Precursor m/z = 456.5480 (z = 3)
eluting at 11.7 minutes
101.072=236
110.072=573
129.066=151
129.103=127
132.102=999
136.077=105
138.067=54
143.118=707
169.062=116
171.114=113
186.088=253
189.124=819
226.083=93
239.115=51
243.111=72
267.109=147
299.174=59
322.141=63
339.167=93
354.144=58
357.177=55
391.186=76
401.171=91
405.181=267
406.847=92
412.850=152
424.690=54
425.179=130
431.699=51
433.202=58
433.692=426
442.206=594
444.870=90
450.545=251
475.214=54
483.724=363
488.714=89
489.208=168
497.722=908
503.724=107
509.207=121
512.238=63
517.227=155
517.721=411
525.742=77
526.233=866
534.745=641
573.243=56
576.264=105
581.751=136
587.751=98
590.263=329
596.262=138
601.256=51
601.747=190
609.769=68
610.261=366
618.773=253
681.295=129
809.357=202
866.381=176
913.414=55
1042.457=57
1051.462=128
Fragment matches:
132.102  y1
189.124  y2
267.109  b2
681.295  b5
809.357  b6
405.181  b6^2
866.381  b7
433.692  b7^2
497.722  b8^2
1051.462  b9
526.233  b9^2
590.263  b10^2
618.773  b11^2
171.114  y2-18
299.174  y3-18
357.177  y4-17
424.690  b7-18^2
425.179  b7-17^2
488.714  b8-18^2
489.208  b8-17^2
517.227  b9-18^2
517.721  b9-17^2
581.751  b10-17^2
609.769  b11-18^2
610.261  b11-17^2
239.115  a2
450.545  precursor-18^3
186.088  internal-QG
243.111  internal-GQG
101.072  Q immonium
110.072  H immonium
Best candidate: HEREEQGQGQGL (99%)
Modified residues: none | Molecular formula: C54H86N20O22 | Monoisotopic mass: 1366.6226 Da | Explained intensity: 64% | Bonds covered: 8 of 11 | Species: Mus musculus | Specificity: one end was not made by the enzyme

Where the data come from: In terms of species, the sample is from Mus musculus. The sample: material: sperm; extract: acid-extracted protein, gel band of protamine 1 and 2. Cleaved with chymotrypsin. The instrument used was Q Exactive.